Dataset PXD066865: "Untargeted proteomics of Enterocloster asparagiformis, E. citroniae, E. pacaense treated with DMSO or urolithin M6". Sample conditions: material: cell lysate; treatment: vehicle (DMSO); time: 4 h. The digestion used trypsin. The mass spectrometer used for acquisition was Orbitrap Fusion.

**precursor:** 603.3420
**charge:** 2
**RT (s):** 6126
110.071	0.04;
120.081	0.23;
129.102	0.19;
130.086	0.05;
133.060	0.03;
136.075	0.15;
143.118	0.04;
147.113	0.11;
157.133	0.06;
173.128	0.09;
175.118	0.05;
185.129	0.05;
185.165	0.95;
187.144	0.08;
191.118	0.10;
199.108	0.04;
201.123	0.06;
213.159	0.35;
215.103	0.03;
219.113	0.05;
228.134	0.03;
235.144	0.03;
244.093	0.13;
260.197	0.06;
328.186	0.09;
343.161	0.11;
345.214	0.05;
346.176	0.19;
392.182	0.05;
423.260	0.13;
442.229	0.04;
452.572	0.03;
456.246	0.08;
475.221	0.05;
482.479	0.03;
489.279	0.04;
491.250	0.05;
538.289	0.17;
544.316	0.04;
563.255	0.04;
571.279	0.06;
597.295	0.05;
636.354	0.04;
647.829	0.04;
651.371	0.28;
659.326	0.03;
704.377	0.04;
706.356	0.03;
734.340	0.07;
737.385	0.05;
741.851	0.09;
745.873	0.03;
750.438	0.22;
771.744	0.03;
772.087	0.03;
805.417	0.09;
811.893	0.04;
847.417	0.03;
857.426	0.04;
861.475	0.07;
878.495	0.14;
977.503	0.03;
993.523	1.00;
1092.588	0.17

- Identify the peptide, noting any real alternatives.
  IVDQVIDYIK
Confidence: firm

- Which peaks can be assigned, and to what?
  129.10 y1-H2O, 130.09 y1-NH3, 136.08 immonium Y, 147.11 y1, 185.17 a2, 213.16 b2, 215.10 int. VD, 228.13 int. QV, 244.09 int. DQ, 260.20 y2, 328.19 b3, 343.16 int. VDQ, 392.18 int. IDY, 423.26 y3, 442.23 int. VDQV, 456.25 b4, 491.25 int. VIDY, 538.29 y4, 651.37 y5, 750.44 y6, 861.48 y7-NH3, 878.50 y7, 993.52 y8, 1092.59 y9

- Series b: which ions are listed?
  b2, b3 and b4.

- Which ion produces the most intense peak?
  mz=993.523; ion=y8; description=the last 8 residues (DQVIDYIK), charge 1+

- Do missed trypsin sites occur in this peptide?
  No site was missed.

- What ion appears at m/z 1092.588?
  The m/z 1092.588 peak is y9, meaning the last 9 residues (VDQVIDYIK), charge 1+.